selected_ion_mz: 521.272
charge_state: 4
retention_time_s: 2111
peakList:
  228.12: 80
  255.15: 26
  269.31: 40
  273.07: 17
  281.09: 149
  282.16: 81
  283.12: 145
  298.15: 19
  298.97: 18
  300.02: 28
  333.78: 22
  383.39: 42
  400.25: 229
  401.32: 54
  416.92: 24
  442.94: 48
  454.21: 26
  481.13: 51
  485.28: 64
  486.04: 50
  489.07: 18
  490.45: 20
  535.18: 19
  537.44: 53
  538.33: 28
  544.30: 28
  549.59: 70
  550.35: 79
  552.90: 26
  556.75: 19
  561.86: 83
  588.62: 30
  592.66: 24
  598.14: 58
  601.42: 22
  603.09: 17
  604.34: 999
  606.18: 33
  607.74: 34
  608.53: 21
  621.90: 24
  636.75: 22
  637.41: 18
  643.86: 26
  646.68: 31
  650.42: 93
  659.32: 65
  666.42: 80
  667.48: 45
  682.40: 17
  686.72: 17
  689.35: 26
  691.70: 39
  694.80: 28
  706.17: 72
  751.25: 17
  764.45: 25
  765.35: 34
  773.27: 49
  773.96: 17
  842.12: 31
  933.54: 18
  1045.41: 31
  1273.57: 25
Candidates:
* [Carbamidomethyl]-SKYTGRGYFSLVEHPQR (prob. 0.80)
Fragment annotation:
y(3)	400.25
y(5)	666.42
y(5)++	333.78
y(15)+++	604.34
b(14)++	842.12
b(14)+++	561.86
b(2)-H2O	255.15
b(11)-H2O++	650.42
y(3) iso1	401.32
y(5) iso1	667.48

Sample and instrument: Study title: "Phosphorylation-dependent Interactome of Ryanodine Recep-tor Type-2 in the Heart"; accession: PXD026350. Organism(s): Mus musculus. Experimental condition: material: heart ventricle lysate. Peptides were produced with trypsin as the protease. Spectra from LTQ Orbitrap Discovery, fragmentation method CID. Fragment tolerance: 0.5 m/z.